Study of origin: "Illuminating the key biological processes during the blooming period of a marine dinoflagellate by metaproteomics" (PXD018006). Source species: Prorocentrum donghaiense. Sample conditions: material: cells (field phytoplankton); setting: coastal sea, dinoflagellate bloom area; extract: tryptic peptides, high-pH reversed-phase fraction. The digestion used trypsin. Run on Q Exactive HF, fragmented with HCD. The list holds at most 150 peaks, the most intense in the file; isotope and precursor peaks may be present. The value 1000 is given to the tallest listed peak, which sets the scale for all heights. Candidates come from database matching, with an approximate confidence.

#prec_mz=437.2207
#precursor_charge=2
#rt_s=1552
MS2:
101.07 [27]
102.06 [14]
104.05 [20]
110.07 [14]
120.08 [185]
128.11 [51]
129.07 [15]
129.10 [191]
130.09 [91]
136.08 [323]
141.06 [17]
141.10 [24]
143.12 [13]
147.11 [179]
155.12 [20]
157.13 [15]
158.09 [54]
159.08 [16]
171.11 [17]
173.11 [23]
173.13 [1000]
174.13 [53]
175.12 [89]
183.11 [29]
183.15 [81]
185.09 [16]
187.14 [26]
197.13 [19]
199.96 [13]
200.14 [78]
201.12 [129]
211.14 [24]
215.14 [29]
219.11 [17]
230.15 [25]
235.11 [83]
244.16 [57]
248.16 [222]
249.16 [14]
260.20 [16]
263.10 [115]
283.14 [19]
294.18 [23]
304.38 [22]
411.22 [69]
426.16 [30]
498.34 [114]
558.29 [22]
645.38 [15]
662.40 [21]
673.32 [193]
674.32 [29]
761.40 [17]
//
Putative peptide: SLDFYTK - 98%
Formula: C41H60N8O13
Theoretical neutral mass: 872.4280 Da
Share of listed intensity explained: 74%
Order not fixed by the main ion series: S1-L2
Identified fragments: 120.08: imm(F), 129.10: y1-H2O+, 130.09: y1-NH3+, 136.08: imm(Y), 147.11: y1+, 173.13: a2+, 174.13: a2+ M+1, 183.11: b2-H2O+, 201.12: b2+, 230.15: y2-H2O+, 235.11: internal-DF-CO, 248.16: y2+, 249.16: y2+ M+1, 263.10: internal-DF, 411.22: y3+, 426.16: internal-DFY, 558.29: y4+, 673.32: y5+, 674.32: y5+ M+1